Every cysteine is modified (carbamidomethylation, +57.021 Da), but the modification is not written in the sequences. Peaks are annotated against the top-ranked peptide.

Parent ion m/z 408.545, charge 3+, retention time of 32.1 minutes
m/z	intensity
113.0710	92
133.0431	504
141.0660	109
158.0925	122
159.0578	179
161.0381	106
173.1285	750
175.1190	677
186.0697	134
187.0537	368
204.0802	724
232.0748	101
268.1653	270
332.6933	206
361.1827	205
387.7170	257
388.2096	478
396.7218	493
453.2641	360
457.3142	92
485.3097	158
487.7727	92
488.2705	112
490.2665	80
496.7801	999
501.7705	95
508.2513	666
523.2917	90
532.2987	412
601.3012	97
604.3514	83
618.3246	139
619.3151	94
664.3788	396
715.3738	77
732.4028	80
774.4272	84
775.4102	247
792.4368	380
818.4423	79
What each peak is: 175.1190 y1 +R, 361.1827 y3 +GE, 508.2513 y4 +F, 664.3788 y5 +K[Dimethyl], 332.6933 y5++, 792.4368 y6 +Q, 396.7218 y6++, 453.2641 y7++ +I, 496.7801 y8++ +S, 532.2987 y9++ +A, 232.0748 b2 +CA, 158.0925 y1-NH3, 774.4272 y6-H2O, 775.4102 y6-NH3, 387.7170 y6-H2O++, 388.2096 y6-NH3++, 487.7727 y8-H2O++, 488.2705 y8-NH3++, 523.2917 y9-H2O++, 133.0431 a1, 204.0802 a2, 485.3097 internal SIQK[Dimethyl], 490.2665 internal K[Dimethyl]FGE
Best match: CASIQK[Dimethyl]FGER
Assignment confidence: uncertain
Close rivals: CASLQK[Dimethyl]FGER, uncertain
Mass alone cannot separate the I and L versions.

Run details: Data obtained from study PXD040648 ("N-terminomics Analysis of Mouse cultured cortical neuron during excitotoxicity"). The material is from Mus musculus. Sample details: strain: C57BL/6; material: primary cortical neurons (embryonic, 7 days in vitro); medium: neurobasal medium with B27; extract: N-terminal peptide enrichment (TAILS); fraction: fraction 1. The digesting enzyme was trypsin. Note that the data were acquired on LTQ Orbitrap with HCD fragmentation.